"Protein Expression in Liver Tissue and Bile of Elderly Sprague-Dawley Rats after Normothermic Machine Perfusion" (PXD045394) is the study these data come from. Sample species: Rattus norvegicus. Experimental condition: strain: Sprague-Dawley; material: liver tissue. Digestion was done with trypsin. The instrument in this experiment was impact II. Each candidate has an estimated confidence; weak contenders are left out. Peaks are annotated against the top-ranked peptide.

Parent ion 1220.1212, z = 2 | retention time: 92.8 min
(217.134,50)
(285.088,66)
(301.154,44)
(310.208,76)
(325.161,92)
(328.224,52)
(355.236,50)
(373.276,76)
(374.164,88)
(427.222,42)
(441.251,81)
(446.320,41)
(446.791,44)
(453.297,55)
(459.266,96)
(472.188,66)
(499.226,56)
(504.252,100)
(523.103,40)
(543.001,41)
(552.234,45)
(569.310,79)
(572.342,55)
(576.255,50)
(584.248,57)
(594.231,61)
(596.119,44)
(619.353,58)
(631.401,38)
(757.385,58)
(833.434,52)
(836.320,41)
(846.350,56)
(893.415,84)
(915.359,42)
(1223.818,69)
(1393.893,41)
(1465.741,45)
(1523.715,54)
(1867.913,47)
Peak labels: b3-H2O 310.208 | b3 328.224 | y3 373.276 | b4-H2O 441.251 | b4 459.266 | b5 572.342 | y14 1465.741 | y18 1867.913
Sequences that fit:
1) IITMLPSSMNSIEVYSGAN(deam)GILK, probability 25%
2) IITMLPSSMN(deam)SIEVYSGANGILK, probability 10%
The doubt is over which residue is modified.
Neutral mass: 2438.228 Da